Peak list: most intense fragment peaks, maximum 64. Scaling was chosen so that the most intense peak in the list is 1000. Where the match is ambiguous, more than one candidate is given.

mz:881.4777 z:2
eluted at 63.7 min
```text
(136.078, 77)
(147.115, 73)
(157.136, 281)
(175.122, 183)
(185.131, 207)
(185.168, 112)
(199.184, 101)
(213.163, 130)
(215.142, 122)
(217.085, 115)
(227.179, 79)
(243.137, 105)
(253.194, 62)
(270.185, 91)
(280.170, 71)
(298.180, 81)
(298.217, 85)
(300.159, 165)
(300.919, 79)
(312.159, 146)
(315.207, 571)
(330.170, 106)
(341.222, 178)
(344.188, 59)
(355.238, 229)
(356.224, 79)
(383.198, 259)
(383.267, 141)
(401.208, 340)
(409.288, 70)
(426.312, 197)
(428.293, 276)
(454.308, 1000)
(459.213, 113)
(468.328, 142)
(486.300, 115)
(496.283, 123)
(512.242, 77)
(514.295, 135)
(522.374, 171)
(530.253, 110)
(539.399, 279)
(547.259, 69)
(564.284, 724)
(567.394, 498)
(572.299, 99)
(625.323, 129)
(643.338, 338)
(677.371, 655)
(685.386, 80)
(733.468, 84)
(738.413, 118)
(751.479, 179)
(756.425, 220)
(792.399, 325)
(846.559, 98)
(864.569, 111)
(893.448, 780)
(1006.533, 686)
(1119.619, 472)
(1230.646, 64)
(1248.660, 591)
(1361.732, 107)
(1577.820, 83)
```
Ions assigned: 175.122 (y(1)), 564.284 (y(4)), 677.371 (y(5)), 792.399 (y(6)), 893.448 (y(7)), 1006.533 (y(8)), 1119.619 (y(9)), 1248.660 (y(10)), 1577.820 (y(13)), 185.131 (b(2)), 300.159 (b(3)), 401.208 (b(4)), 514.295 (b(5)), 643.338 (b(6)), 756.425 (b(7)), 547.259 (y(4)-NH3), 1230.646 (y(10)-H2O), 383.198 (b(4)-H2O), 496.283 (b(5)-H2O), 625.323 (b(6)-H2O), 738.413 (b(7)-H2O), 157.136 (a(2)), 486.300 (a(5)), 199.184 (int. LL-CO), 215.142 (int. TL), 217.085 (int. DT), 227.179 (int. LL), 243.137 (int. LE), 312.159 (int. IDT-H2O), 330.170 (int. IDT), 344.188 (int. TLE), 356.224 (int. LEL), 459.213 (int. DTLE), 136.078 (immonium Y)
Peptide: AIDTLELLTDLPYER (0.99)
Modified residues: none
Molecular formula: C79H128N18O27
Calculated mass: 1760.9196 Da
Intensity explained: 60%
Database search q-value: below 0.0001
Neutral mass: 1760.941 Da

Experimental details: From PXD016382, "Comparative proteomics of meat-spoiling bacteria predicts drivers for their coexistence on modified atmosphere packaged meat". Sample conditions: material: bacterial cells; medium: meat simulation medium; time: exponential growth phase. Proteolysis was carried out with trypsin. Which instrument and fragmentation? Q Exactive HF-X and HCD.